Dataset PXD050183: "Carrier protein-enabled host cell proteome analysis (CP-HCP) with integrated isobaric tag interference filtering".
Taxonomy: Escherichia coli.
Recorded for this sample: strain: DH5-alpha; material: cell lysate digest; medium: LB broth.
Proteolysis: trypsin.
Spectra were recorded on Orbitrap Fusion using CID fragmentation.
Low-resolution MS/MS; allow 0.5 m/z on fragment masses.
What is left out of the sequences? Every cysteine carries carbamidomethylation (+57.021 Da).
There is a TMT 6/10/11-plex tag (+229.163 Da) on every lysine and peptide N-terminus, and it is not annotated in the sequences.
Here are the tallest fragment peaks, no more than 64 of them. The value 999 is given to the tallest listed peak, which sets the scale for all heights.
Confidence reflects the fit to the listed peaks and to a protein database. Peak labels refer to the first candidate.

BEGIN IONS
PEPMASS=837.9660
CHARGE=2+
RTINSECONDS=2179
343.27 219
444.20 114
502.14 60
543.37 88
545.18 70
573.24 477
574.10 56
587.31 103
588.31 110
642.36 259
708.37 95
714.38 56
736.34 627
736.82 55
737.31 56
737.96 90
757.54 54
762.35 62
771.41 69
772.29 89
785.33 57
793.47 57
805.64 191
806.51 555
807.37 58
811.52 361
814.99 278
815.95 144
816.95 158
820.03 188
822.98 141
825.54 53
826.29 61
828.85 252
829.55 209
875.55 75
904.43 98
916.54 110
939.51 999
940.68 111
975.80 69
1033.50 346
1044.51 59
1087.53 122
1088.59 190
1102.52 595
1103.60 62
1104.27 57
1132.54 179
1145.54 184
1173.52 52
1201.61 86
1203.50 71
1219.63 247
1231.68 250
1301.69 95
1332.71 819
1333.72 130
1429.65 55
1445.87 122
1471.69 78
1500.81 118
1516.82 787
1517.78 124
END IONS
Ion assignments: 543.37 = y5, 642.36 = y6, 771.41 = y7, 939.51 = y9, 1102.52 = y10, 1231.68 = y11, 1332.71 = y12, 343.27 = b1, 444.20 = b2, 573.24 = b3, 736.34 = b4, 904.43 = b6, 1033.50 = b7, 1132.54 = b8, 1219.63 = b9, 1429.65 = b11, 1500.81 = b12, 825.54 = y8-NH3, 1201.61 = b9-H2O, 545.18 = a3, 708.37 = a4, 828.85 = precursor-H2O²⁺, 574.10 = b3+i, 940.68 = y9+i, 1103.60 = y10+i, 1333.72 = y12+i
Rank 1: ITEYPAEVSPLAR
Estimated probability: 0.99
Other candidates: -
Modified residues: only the fixed ones
Chemical formula: C73[13C]4H124N17[15N]O23
Theoretical neutral mass: 1673.9191 Da
Intensity explained: 55%
Backbone bonds with an ion: 10 of 12
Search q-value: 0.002
Observed mass: 1673.917 Da
Residues whose order the peaks leave open: P5-A6, P10-L11